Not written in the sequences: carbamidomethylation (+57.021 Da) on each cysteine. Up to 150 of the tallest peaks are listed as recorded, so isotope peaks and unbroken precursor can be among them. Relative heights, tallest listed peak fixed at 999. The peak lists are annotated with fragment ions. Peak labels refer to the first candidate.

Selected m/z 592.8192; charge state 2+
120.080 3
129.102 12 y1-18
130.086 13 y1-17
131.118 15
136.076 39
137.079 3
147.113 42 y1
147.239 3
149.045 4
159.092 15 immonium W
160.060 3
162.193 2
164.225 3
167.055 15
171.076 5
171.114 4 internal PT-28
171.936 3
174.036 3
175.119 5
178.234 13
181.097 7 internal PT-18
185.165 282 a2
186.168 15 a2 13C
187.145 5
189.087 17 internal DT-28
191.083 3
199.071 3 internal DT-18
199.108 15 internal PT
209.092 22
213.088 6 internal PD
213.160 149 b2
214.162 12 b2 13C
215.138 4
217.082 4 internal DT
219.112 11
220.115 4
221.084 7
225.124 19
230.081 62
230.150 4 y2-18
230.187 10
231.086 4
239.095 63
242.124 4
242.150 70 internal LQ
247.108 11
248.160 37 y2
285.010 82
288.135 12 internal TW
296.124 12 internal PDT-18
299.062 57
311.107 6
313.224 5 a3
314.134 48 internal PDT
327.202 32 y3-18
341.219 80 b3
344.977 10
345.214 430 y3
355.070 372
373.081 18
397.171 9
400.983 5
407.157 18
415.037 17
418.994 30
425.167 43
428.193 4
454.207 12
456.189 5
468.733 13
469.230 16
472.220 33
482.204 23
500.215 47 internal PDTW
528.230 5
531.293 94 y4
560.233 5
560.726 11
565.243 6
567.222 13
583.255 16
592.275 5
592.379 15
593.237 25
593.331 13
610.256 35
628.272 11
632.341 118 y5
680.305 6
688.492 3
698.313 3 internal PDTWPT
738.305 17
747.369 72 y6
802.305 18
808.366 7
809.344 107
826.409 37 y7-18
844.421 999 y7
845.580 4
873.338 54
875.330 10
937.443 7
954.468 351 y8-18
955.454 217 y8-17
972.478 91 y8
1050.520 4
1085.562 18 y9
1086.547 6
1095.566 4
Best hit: VLQPDTWPTK (prob. 0.99)
Modifications: none
Molecular formula: C55H85N13O16
Monoisotopic mass: 1183.6237 Da
Precursor error: +0.1 ppm
Intensity explained: 69%
Source protein: NFX1-type zinc finger-containing protein 1-like (LOC113498514, A0A7E5W1E6)
Measured neutral mass: 1183.624 Da

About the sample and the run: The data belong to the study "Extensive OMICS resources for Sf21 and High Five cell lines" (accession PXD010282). Species in the dataset: Spodoptera frugiperda and Trichoplusia ni. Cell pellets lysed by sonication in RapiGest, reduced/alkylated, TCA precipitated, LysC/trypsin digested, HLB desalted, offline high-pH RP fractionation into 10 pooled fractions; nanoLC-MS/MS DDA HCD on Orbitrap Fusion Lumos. Conditions of this sample: strain: High Five; material: cells; extract: tryptic peptides, high pH reversed-phase prefractionated; method: MaxQuant Andromeda peak list, HCD FTMS. Protease used: trypsin. Multiply charged fragments may be listed at their singly charged m/z, since the data were charge-deconvoluted.